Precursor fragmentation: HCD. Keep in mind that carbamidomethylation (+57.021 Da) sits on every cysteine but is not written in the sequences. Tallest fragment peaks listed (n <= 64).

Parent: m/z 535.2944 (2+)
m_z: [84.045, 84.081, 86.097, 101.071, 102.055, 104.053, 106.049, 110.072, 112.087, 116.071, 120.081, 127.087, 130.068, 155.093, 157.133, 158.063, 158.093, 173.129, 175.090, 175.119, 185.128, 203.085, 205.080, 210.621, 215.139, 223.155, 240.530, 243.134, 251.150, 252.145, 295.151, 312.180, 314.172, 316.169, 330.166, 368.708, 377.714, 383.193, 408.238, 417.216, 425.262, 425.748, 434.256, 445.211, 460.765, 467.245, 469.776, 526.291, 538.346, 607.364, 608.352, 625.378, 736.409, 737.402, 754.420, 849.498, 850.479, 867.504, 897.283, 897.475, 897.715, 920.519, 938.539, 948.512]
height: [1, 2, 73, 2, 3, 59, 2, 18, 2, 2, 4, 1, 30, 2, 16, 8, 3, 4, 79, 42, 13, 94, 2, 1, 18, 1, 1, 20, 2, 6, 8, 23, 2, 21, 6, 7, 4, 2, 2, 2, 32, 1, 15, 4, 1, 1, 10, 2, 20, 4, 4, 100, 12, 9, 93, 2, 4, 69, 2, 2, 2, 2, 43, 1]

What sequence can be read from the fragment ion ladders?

The 2+ precursor at m/z 535.2944 corresponds to a neutral mass of 1068.574 Da.

From the C-terminus, the y series, with water plus one proton (19.018) as its origin:
y1 175.119: +156.101 = R
y2 312.180: +137.061 = H
y3 425.262: +113.082 = L/I
y4 538.346: +113.084 = L/I
y5 625.378: +87.032 = S
y6 754.420: +129.042 = E
y7 867.504: +113.084 = L/I
y8 938.539: +71.035 = A
From: last y ion; to: whole peptide (MH+); difference: 131.04 = M

b ladder as read from the N-terminus, with a proton (1.007) as the base:
b2 203.085: +202.078 = tentatively A + M, or D + S, or T + T, order unknown
b3 316.169: +113.084 = L/I
b4 445.211: +129.042 = E

MALESILHR matches; calculated mass 1068.575 Da. The ladders do not distinguish L from I.

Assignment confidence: 99%
Peak assignments: 84.045 -> Imm-E-H2O | 86.097 -> Imm-L/I | 102.055 -> Imm-E | 104.053 -> Imm-M | 110.072 -> Imm-H | 112.087 -> Imm-R-NH3 | 157.133 -> internal AL-CO | 158.093 -> y1-NH3 | 175.090 -> a2 | 175.119 -> y1 | 185.128 -> internal AL | 203.085 -> b2 | 215.139 -> internal LE-CO | 223.155 -> internal LH-CO | 243.134 -> internal LE | 251.150 -> internal LH | 295.151 -> y2-NH3 | 312.180 -> y2 | 314.172 -> internal ALE | 316.169 -> b3 | 330.166 -> internal LES | 368.708 -> y6-H2O 2+ | 377.714 -> y6 2+ | 408.238 -> y3-NH3 | 417.216 -> a4 | 425.262 -> y3 | 434.256 -> y7 2+ | 445.211 -> b4 | 460.765 -> y8-H2O 2+ | 469.776 -> y8 2+ | 526.291 -> precursor-H2O 2+ | 538.346 -> y4 | 607.364 -> y5-H2O | 608.352 -> y5-NH3 | 625.378 -> y5 | 736.409 -> y6-H2O | 754.420 -> y6 | 849.498 -> y7-H2O | 850.479 -> y7-NH3 | 867.504 -> y7 | 938.539 -> y8